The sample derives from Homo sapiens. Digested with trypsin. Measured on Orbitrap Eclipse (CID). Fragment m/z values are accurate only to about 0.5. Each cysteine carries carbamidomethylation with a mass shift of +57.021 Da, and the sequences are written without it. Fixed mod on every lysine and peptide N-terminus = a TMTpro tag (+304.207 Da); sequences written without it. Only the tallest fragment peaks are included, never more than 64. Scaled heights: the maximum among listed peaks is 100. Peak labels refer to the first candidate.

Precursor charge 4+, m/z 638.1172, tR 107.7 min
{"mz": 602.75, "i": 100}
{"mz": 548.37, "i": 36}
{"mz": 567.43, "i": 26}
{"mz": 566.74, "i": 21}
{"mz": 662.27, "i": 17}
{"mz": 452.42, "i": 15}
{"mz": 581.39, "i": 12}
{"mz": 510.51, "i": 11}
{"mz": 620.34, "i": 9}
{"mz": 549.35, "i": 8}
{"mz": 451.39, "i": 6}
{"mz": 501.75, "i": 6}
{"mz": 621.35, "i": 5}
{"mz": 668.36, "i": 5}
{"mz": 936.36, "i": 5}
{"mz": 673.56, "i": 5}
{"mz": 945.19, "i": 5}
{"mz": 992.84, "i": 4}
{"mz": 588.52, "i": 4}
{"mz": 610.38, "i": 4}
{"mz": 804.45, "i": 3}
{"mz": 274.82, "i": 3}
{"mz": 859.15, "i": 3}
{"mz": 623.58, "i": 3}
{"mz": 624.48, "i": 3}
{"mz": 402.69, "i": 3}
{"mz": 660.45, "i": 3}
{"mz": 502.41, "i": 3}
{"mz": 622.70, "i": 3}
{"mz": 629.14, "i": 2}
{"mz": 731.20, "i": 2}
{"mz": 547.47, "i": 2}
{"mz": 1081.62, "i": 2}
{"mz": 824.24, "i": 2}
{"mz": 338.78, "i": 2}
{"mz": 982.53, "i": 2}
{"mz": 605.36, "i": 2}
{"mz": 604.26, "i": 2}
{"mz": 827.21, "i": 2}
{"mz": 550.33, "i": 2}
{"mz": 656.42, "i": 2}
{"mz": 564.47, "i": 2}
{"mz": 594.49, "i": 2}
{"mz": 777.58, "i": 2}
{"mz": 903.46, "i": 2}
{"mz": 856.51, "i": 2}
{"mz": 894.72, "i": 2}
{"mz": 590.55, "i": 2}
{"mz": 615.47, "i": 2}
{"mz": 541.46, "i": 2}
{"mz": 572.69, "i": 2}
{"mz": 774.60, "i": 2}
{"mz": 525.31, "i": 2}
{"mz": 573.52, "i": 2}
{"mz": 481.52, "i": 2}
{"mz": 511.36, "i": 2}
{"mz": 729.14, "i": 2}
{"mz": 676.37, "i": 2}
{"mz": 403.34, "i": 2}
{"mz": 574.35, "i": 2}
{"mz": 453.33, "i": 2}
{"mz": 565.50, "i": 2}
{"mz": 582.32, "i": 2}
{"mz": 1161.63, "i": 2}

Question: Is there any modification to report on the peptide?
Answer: Negative.

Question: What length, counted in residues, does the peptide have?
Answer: Length: 17 residues.

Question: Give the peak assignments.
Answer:
  274.82 y2++
  451.39 y1
  452.42 b5++
  548.37 y2
  549.35 y2 isotope
  566.74 b7++
  602.75 y8++
  605.36 b2
  673.56 b9++
  804.45 b4
  824.24 y12++
  859.15 b12++
  945.19 b14++

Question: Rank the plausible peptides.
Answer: WNAQVVEITEELATLPK (confident)

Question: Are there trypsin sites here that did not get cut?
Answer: None.

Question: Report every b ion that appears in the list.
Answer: b2, b4, b5, b7, b9, b12 and b14.